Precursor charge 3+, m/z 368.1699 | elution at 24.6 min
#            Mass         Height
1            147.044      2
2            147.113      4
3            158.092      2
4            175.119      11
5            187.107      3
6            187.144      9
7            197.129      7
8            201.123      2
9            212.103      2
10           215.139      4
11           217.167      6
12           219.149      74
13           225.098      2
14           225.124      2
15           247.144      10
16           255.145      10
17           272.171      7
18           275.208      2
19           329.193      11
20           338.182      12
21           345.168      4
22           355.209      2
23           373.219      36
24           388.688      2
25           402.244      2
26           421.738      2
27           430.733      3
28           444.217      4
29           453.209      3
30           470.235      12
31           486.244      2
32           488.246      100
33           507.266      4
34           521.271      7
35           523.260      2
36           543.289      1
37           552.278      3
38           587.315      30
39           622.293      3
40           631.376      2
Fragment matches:
338.18: y2
175.12: y1
345.17: y5²⁺
552.28: y4
453.21: y3
388.69: y6²⁺
158.09: y1-NH3
Assignment: YYSHVDYR, probability 90%
Modified residues: none; Molecular formula: C51H67N13O15; Calculated monoisotopic mass: 1101.4880 Da; Intensity explained: 9%; Bonds covered: 6 of 7; Source protein: Periphilin 1 (PPHLN1, F6Q6Z7); Protein positions: 67-74; Organism: Bos taurus; Precursor neutral mass: 1101.488 Da; Stretches of unproven order: none

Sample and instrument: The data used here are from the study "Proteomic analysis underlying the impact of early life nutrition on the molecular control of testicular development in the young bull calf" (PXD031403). The sample derives from Bos taurus. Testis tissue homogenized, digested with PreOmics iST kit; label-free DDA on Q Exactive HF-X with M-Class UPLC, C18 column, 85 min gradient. Sample conditions: material: testes parenchyma. Cleaved with trypsin. The fragmentation method was HCD.